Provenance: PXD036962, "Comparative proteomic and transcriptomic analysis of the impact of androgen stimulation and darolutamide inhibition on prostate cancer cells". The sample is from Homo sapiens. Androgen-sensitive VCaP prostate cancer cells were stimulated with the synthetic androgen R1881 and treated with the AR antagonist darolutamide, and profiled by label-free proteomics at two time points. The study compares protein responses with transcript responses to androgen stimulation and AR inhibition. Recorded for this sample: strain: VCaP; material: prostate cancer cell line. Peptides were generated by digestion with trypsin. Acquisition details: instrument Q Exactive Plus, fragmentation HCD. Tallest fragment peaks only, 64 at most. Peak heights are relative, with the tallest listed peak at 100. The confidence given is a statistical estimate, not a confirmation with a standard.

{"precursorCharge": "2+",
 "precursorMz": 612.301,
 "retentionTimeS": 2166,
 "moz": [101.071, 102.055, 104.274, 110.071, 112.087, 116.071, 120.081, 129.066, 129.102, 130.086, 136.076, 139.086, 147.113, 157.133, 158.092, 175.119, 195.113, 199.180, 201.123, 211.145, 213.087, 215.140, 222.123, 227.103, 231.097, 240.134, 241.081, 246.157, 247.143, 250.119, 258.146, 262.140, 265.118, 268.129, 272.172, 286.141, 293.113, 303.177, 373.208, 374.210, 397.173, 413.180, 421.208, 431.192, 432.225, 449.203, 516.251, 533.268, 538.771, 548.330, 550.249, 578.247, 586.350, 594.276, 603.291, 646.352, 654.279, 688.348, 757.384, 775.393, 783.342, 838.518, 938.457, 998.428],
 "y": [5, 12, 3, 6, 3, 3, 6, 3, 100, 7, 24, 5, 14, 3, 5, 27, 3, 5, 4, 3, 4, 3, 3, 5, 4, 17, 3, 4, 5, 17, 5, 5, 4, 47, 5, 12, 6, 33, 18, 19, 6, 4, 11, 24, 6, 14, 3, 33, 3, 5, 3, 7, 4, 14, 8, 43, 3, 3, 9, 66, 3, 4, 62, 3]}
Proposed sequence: (fo)-EKYEITEQR (prob. 0.65); or EK(fo)YEITEQR (prob. 0.20)
Same sequence; the site is what is uncertain.
Protein: Large ribosomal subunit protein eL6 (RPL6, Q02878); Protein positions: 238-246; Taxon: Homo sapiens; Observed mass: 1222.587 Da
Matched peaks (first sequence):
m/z 101.071: imm Q
m/z 102.055: imm E
m/z 112.087: imm R-NH3
m/z 136.076: imm Y
m/z 158.092: y1-NH3
m/z 175.119: y1
m/z 213.087: TE-H2O internal
m/z 215.140: IT internal
m/z 231.097: TE internal
m/z 258.146: a2
m/z 265.118: YE-CO internal
m/z 268.129: b2-H2O
m/z 286.141: b2
m/z 293.113: YE internal
m/z 303.177: y2
m/z 421.208: a3
m/z 431.192: b3-H2O
m/z 449.203: b3
m/z 533.268: y4
m/z 550.249: a4
m/z 578.247: b4
m/z 603.291: parent-H2O 2+
m/z 646.352: y5
m/z 757.384: y6-H2O
m/z 775.393: y6
m/z 938.457: y7